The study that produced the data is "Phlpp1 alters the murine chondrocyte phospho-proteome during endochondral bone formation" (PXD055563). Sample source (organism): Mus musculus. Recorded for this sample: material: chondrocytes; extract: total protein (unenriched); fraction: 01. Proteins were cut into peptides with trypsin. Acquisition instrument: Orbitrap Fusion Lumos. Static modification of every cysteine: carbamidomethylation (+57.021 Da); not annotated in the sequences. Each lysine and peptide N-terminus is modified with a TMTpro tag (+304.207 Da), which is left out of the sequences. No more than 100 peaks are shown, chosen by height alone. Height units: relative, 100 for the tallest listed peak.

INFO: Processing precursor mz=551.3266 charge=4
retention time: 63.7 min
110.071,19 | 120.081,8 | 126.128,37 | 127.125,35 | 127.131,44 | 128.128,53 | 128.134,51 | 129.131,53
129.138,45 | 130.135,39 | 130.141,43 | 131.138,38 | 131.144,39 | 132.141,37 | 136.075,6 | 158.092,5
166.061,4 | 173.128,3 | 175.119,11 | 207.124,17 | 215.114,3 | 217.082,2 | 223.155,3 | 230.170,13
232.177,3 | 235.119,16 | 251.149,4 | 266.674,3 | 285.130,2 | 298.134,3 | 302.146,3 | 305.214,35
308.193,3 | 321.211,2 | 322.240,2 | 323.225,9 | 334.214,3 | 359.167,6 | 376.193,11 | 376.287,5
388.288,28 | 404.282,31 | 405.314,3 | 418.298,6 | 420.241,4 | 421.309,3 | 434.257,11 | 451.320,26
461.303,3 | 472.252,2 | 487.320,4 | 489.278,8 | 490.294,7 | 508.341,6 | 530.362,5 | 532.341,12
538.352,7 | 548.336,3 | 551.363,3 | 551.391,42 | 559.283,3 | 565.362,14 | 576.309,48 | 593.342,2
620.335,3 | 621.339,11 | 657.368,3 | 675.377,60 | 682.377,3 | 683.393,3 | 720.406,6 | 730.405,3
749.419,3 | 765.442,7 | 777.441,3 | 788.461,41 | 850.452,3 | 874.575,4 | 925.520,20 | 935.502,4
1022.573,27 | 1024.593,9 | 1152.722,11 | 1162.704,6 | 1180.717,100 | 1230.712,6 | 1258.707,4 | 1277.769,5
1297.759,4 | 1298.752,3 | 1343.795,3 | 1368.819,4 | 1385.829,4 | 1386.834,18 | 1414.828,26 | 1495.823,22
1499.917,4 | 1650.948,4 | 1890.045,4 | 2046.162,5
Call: VQTDKPHLVSLGSGR
ID confidence: very strong
Formula: C84[13C]14H166N24[15N]4O28; Mass error: -0.2 ppm; Cleavages seen: 10 of 14; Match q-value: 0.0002; Protein: Pleckstrin homology-like domain family B member 1 (Phldb1, Q6PDH0); Location: 35-49; Precursor neutral mass: 2201.277 Da
What each peak is: b5 (1180.72); y7 (675.38); reporter (129.13); reporter (128.13); reporter (128.13); y6 (576.31); reporter (129.14); reporter (127.13); reporter (130.14); y8 (788.46); reporter (131.14); reporter (130.14); reporter (131.14); reporter (126.13); reporter (132.14); tag ion (305.21); reporter (127.13); b1 (404.28); y10 (1022.57); b7 (1414.83); y9 (925.52); H immonium (110.07); a7 (1386.83); internal PH-28 (207.12); internal PH (235.12); b2 (532.34); y1 (175.12); a5 (1152.72); y4 (376.19); y5 (489.28); y4-17 (359.17); b5-18 (1162.70); y1-17 (158.09); b6 (1277.77); a1 (376.29); internal KP (530.36); internal HL (251.15); b4-18 (730.41); internal DK (548.34); internal HL-28 (223.16); y6-17 (559.28); internal QTDK (777.44); y2-17 (215.11); y3-17 (302.15); y7-18 (657.37); internal TD (217.08); y5-17 (472.25)